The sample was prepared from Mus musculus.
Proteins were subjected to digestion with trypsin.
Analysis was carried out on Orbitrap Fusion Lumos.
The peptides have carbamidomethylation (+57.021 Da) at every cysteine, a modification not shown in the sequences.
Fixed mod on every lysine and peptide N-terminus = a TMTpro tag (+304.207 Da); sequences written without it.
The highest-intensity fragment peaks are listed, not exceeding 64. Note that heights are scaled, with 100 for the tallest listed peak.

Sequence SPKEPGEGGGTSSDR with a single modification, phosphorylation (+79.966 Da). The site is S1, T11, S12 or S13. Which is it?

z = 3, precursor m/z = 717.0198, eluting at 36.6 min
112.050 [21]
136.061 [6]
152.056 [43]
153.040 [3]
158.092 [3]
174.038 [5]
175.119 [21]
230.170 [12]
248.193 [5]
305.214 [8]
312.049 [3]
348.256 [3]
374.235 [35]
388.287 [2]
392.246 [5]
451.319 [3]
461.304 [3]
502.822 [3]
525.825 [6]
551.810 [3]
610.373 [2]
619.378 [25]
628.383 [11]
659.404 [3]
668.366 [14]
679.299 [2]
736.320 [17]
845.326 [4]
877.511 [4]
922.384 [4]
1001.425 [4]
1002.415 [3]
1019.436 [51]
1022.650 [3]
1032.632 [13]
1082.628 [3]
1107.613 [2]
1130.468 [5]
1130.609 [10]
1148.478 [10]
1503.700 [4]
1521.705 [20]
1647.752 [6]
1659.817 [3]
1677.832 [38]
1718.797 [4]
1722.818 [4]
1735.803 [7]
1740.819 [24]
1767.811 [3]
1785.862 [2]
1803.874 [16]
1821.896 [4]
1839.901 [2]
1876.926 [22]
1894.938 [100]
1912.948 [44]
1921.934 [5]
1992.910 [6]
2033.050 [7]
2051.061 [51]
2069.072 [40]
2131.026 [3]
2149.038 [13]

So it is S1: S[Phospho]PKEPGEGGGTSSDR. A modification at S1 accounts for y8 at 736.320, y11 at 1019.436 and y14 at 1677.832, whereas one at T11 does not. Localization to S1 is in line with y8 at 736.320, y11 at 1019.436 and y14 at 1677.832; localization to S12 is not. The ion evidence from y8 at 736.320, y11 at 1019.436 and y14 at 1677.832 matches a modified S1 and not a modification on S13.

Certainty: high
Interpreted peaks:
y1-NH3 158.092
y1 175.119
intact tag 305.214
PKE internal 659.404
y7 679.299
y8 736.320
y10 922.384
y11-H2O 1001.425
y11-NH3 1002.415
y11 1019.436
b4-H3PO4 1032.632
y12-H2O 1130.468
b4 1130.609
y12 1148.478
y14-H2O 1659.817
y14 1677.832
parent 2149.038